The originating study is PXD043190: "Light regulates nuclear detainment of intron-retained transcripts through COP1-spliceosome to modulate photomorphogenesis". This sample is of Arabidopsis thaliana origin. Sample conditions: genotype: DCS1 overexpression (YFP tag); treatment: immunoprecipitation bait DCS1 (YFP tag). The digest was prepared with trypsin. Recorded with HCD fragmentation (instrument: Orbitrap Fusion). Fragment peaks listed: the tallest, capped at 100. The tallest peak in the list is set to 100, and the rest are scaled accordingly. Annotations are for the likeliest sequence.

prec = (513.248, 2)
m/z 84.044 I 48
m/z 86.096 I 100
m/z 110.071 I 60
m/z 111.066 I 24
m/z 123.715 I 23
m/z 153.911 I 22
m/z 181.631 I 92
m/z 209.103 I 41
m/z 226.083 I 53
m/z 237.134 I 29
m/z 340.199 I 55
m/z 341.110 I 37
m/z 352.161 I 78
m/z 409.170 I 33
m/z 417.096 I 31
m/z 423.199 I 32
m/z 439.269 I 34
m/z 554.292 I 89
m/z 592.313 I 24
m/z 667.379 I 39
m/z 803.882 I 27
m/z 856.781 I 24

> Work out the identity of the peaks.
{"84.04": "Imm-E-H2O", "86.10": "Imm-L/I", "110.07": "Imm-H", "209.10": "internal HA", "226.08": "b2-H2O", "237.13": "internal VH", "340.20": "y3", "341.11": "b3-H2O", "352.16": "internal DVH", "423.20": "internal DVHA", "439.27": "y4", "554.29": "y5", "667.38": "y6"}

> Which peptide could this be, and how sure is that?
#1 ENDLDVHAL (prob. 99%)